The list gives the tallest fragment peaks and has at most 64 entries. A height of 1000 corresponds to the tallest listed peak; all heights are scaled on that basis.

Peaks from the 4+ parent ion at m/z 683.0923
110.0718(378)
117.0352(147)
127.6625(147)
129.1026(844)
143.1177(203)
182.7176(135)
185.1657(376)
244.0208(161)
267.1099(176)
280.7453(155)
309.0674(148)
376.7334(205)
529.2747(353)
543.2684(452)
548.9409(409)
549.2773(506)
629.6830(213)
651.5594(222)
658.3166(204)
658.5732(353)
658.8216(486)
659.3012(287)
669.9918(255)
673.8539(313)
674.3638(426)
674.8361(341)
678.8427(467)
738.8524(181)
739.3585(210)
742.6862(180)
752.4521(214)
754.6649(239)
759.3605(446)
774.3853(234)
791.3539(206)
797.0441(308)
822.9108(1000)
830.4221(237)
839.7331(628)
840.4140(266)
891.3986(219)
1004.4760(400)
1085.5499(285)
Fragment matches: 752.4521 is y6, 376.7334 is y6++, 738.8524 is y12++, 774.3853 is y13++ +A, 822.9108 is y14++ +P, 548.9409 is y14+++, 1004.4760 is y17++ +PEH, 669.9918 is y17+++, 797.0441 is y20+++ +DHE, 839.7331 is y21+++ +K, 1085.5499 is b9, 543.2684 is b9++, 129.1026 is y1-H2O, 185.1657 is a2, 678.8427 is precursor-NH3++++, 267.1099 is int HE, 110.0718 is imm. H, 549.2773 is y14+++ 13C, 739.3585 is y12++ 13C
Interpretation: VLKDHEPEHPAAEEEHEHVVRNK
ID confidence: very likely
Calculated monoisotopic mass: 2728.3317 Da | Cleavages seen: 7 of 22 | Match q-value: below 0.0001 | Organism: Acididesulfobacillus acetoxydans

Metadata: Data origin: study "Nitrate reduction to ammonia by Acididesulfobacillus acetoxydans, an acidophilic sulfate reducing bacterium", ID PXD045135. The origin of the sample is Acididesulfobacillus acetoxydans. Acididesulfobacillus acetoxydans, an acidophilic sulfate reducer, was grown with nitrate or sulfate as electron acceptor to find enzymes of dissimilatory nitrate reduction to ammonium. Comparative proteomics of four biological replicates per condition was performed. Conditions of this sample: strain: DSM 29876; material: cells; medium: anoxic basal medium with glycerol and yeast extract; time: mid-exponential phase; treatment: sulfate as electron acceptor (20 mM sulfate). Proteolysis: trypsin. Spectra were acquired by HCD fragmentation; the instrument was Orbitrap Exploris 480.